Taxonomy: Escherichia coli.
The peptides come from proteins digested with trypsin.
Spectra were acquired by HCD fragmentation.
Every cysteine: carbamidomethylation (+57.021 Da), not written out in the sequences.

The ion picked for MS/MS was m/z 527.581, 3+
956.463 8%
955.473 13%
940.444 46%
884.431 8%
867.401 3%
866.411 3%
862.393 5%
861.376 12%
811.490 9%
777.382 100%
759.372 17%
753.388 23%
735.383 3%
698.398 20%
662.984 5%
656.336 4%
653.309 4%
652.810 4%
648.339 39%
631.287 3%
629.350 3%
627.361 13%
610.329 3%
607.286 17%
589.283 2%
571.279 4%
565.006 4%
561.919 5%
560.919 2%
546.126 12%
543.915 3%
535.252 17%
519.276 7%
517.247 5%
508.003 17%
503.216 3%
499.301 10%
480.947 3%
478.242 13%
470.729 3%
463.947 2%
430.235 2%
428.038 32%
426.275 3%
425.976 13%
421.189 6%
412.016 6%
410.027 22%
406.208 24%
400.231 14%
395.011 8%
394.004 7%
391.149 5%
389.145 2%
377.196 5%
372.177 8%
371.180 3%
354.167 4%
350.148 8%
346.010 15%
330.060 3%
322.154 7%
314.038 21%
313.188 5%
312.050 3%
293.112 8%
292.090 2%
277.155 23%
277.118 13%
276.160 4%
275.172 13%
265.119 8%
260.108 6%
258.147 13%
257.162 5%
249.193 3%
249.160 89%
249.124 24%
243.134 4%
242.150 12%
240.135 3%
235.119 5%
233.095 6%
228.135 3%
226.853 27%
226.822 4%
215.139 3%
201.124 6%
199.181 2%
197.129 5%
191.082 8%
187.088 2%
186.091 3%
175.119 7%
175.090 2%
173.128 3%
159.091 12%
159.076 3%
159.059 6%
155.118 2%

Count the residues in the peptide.
Length: 12 residues.

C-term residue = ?
Lysine, K.

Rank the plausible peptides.
  FEYWAMPHKDEK, probability 0.99

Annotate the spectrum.
m/z 276.16: y(2) +EK
m/z 519.28: y(4) +KD
m/z 656.34: y(5) +H
m/z 753.39: y(6) +P
m/z 377.20: y(6) 2+
m/z 884.43: y(7) +M
m/z 955.47: y(8) +A
m/z 478.24: y(8) 2+
m/z 571.28: y(9) 2+ +W
m/z 652.81: y(10) 2+ +Y
m/z 277.12: b(2) +FE
m/z 258.15: y(2)-H2O
m/z 187.09: y(3)-H2O 2+
m/z 735.38: y(6)-H2O
m/z 866.41: y(7)-H2O
m/z 867.40: y(7)-NH3
m/z 249.12: a(2)
m/z 159.09: imm(W)
m/z 653.31: y(10) 2+ isotope
Another precursor seems to contribute: LYELEMQK (2+, m/z 527.27): y(2) 275.17, b(2) 277.16, y(4) 535.25, y(5) 648.34, y(6) 777.38, y(7) 940.44